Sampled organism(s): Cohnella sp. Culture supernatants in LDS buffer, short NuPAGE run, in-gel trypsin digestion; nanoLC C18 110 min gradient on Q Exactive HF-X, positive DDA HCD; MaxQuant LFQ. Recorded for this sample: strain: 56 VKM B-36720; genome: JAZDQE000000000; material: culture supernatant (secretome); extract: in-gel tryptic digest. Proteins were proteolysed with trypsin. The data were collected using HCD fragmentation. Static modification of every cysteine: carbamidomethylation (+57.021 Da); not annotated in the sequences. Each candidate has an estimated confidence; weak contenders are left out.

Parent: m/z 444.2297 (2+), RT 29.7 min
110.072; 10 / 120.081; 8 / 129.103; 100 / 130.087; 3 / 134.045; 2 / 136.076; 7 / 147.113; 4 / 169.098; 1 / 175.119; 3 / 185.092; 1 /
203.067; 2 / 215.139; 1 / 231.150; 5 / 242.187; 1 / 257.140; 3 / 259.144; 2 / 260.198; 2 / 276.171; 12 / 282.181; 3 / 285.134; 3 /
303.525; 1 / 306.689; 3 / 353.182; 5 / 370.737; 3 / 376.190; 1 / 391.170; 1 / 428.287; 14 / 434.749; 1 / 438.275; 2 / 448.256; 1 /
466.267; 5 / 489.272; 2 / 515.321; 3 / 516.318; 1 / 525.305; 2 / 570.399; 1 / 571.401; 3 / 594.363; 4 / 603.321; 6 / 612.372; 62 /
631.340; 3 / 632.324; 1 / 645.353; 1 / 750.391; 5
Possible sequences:
* HFNLSGGR | high
Mods: none; Chemical formula: C38H58N14O11; Matched intensity: 13%; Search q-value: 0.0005; Source protein: ATP-binding cassette domain-containing protein (KB449_21915, A0ABT6TLM4); Residues: 15-22; Observed mass: 886.445 Da; Order not fixed by the main ion series: S5-G7
Peak labels: y1 at 175.119, y4 at 376.190, y5 at 489.272, y6 at 603.321, y7 at 750.391, b2 at 285.134, a2 at 257.140, imm. H at 110.072, imm. F at 120.081